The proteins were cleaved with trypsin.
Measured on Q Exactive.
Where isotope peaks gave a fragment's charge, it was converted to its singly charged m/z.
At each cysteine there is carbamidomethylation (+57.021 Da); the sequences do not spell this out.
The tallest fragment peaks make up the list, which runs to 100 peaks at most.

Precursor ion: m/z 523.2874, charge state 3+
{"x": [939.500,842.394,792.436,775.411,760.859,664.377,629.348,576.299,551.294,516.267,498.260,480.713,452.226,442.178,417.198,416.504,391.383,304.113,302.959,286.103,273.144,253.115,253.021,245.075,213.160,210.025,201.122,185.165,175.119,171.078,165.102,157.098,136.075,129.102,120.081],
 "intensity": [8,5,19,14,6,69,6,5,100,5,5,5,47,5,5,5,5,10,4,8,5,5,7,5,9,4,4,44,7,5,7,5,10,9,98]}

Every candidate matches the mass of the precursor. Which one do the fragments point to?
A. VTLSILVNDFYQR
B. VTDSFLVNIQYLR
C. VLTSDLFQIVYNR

Candidate C. Matched b and y ions by option: 3 for A, 2 for B and 9 for C.

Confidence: almost certain
Fragment matches: y1 175.119; y3 452.226; y4 551.294; y5 664.377; y6 792.436; y7 939.500; b2 213.160; b5 516.267; b6 629.348; y6-17 775.411; b5-18 498.260; a2 185.165; int. TSD-18 286.103; int. TSD 304.113; int. LTSD 417.198; immonium F 120.081; immonium Y 136.075